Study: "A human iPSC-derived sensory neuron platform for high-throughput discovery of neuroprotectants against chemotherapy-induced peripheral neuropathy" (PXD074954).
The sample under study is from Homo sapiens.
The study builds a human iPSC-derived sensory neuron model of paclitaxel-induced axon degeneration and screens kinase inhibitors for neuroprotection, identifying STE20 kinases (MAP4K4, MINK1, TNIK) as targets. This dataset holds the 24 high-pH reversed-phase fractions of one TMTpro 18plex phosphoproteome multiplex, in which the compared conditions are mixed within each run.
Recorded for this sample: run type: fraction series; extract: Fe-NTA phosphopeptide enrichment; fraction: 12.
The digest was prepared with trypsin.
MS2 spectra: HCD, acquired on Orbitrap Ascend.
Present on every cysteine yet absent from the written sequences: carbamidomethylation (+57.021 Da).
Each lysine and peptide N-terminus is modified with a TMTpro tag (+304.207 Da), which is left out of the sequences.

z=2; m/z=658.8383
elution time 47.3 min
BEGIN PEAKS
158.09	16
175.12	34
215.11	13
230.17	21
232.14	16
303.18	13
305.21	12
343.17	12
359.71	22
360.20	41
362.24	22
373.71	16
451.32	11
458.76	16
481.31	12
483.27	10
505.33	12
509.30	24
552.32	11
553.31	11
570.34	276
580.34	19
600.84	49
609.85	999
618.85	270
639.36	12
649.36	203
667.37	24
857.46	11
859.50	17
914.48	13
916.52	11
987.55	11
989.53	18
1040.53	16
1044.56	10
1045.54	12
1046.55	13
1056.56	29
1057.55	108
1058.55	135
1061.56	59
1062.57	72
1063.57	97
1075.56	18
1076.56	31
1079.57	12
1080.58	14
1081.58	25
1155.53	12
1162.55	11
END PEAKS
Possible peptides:
1. GFAS[+79.9663]PLGAGR | very strong
Formula: C49[13C]7H91N14[15N]2O18P | Calculated monoisotopic mass: 1315.6610 Da | Cleavages seen: 8 of 9 | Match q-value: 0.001 | Observed mass: 1315.662 Da | Order not shown by the fragments: P5-L6
Peaks accounted for: {"y1-NH3": 158.09, "y1": 175.12, "y2-NH3": 215.11, "y2": 232.14, "y3": 303.18, "whole tag": 305.21, "y4-NH3": 343.17, "y4": 360.20, "b1": 362.24, "a2": 481.31, "b2": 509.30, "y6-NH3": 553.31, "y6": 570.34, "b3": 580.34, "p-H3PO4++": 609.85, "y7-H3PO4": 639.36, "b4-H3PO4": 649.36, "y9-H3PO4": 857.46, "b6-H3PO4": 859.50, "b7-H3PO4": 916.52, "b8-H3PO4": 987.55}